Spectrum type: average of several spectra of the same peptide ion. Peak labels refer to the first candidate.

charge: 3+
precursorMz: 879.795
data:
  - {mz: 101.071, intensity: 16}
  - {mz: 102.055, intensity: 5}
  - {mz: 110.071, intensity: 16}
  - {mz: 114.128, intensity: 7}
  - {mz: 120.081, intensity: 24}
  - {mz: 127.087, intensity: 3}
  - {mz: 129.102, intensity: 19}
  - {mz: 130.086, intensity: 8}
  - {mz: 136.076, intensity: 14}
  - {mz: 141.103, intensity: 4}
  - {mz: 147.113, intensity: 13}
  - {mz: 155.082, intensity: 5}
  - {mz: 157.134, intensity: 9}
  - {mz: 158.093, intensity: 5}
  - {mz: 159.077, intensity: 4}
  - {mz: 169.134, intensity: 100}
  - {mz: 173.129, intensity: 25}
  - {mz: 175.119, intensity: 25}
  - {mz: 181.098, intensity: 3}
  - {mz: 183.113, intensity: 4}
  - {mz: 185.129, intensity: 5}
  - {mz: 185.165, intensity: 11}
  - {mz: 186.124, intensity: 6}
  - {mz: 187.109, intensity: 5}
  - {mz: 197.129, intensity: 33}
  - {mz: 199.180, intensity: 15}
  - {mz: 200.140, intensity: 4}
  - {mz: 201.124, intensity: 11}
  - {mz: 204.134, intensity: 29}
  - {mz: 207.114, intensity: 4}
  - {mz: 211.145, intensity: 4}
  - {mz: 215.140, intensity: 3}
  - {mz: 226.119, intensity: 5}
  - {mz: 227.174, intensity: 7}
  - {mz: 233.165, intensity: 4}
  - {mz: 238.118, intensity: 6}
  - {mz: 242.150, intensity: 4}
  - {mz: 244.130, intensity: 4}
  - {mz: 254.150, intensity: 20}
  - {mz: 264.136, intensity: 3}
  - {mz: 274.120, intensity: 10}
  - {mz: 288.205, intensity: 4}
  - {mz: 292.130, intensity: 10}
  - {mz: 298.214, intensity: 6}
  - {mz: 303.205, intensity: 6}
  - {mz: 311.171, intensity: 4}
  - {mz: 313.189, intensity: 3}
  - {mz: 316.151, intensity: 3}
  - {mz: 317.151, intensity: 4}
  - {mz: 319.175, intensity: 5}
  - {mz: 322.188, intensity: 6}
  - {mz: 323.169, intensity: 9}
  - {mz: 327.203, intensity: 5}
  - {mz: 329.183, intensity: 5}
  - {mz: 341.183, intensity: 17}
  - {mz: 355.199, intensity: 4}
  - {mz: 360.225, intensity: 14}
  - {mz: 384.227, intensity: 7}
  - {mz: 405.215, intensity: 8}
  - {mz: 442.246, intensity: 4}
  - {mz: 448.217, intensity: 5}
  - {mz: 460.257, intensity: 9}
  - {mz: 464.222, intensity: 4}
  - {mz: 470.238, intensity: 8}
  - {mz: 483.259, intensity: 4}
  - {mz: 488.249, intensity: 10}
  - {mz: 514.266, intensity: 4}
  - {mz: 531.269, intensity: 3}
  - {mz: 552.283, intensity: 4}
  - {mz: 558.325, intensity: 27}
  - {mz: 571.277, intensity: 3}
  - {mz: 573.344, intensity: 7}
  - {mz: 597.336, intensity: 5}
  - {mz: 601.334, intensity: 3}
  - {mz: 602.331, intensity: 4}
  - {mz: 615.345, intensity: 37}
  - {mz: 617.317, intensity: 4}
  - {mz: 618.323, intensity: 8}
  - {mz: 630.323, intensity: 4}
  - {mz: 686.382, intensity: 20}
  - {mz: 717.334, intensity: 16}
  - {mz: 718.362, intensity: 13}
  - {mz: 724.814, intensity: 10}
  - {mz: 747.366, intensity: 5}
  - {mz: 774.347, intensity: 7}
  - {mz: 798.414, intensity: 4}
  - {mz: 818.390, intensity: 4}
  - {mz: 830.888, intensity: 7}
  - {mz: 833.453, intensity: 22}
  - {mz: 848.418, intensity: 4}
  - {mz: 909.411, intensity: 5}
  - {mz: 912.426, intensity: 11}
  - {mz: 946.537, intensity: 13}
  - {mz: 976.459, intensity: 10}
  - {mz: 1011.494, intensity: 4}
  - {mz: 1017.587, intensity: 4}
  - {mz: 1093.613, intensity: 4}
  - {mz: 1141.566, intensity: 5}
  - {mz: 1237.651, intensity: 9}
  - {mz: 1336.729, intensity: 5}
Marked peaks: Imm-E 102.055; Imm-H 110.071; Imm-F 120.081; y1-H2O 129.102; y1-NH3 130.086; y1 147.113; b2-CH4SO 155.082; y2-H2O 186.124; y2-NH3 187.109; y2 204.134; internal-AGP 226.119; internal-AGL 242.150; internal-VGS 244.130; internal-PVG 254.150; internal-GSF-H2O 274.120; internal-GSF 292.130; y3 303.205; internal-PVGS 341.183; internal-PTGV 355.199; y4 360.225; internal-GSFL 405.215; internal-PVGSF 488.249; y6 558.325; y7-H2O 597.336; internal-PVGSFL 601.334; y7 615.345; y8 686.382; y9 833.453; y10 946.537; y11 1093.613; y13 1237.651; y14 1336.729
Peptide candidates:
1) M(ox)ARAGLGHEHKPVGSFLFAGPTGVGK	95%
PTMs: oxidation on M1
Elemental formula: C118H185N35O32S
Monoisotopic mass: 2636.3646 Da
Bond coverage: 12 of 25
From protein: ATP-dependent Clp protease ATP-binding subunit ClpA (clpA, P0ABH9)
Residues: 476-501

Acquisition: Sample organism: Escherichia coli. Peptides were fragmented with HCD.